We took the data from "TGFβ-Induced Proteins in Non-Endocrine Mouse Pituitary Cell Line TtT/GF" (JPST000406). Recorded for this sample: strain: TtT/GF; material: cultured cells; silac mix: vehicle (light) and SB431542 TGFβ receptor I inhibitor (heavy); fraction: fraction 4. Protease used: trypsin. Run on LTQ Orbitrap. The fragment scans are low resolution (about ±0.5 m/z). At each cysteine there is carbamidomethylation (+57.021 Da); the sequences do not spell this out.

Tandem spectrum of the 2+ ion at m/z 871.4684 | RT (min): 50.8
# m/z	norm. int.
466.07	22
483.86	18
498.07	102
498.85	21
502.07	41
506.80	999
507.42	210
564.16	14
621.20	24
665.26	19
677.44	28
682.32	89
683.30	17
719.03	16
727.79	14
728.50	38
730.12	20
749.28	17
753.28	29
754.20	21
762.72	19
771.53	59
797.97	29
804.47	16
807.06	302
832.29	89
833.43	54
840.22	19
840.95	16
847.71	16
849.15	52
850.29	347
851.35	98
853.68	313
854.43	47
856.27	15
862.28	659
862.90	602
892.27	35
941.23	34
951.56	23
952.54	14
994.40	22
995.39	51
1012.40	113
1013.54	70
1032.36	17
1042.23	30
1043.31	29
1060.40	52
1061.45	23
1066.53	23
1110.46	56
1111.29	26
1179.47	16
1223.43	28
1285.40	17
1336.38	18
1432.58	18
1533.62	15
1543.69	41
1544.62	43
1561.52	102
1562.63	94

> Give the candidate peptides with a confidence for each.
EASTLIDR(+6.02)PAPQFER(+6.02)
Estimated confidence: almost certain, 99%
Other contenders: none

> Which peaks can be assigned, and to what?
y8-H2O++ or y8-NH3++ 498.07, b5+ 502.07, y8++ 506.80, y11++ 677.44, y5+ 682.32, y5+ isotope 683.30, b7+ 730.12, y6+ 753.28, y13++ 771.53, y14++ 807.06, y7-H2O+ 832.29, y7-H2O+ isotope 833.43, y7+ 850.29, y7+ isotope 851.35, precursor-H2O++ 862.28, b8+ 892.27, y8-H2O+ 994.40, y8-NH3+ 995.39, y8+ 1012.40, y8+ isotope 1013.54, b10+ 1060.40, b10+ isotope 1061.45, y9-NH3+ 1110.46, y9-NH3+ isotope 1111.29, y10-NH3+ 1223.43, b13+ 1432.58, b14-H2O+ 1543.69, b14-NH3+ 1544.62, b14+ 1561.52, b14+ isotope 1562.63

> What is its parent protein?
Band 4.1-like protein 2 (Epb41l2, O70318), residues 520 to 534.

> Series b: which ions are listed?
b5, b7, b8, b10, b13 and b14.

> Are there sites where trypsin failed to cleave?
No, none.

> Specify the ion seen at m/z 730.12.
The signal at m/z 730.12 is annotated b7+: the first 7 residues (EASTLID), charge 1+.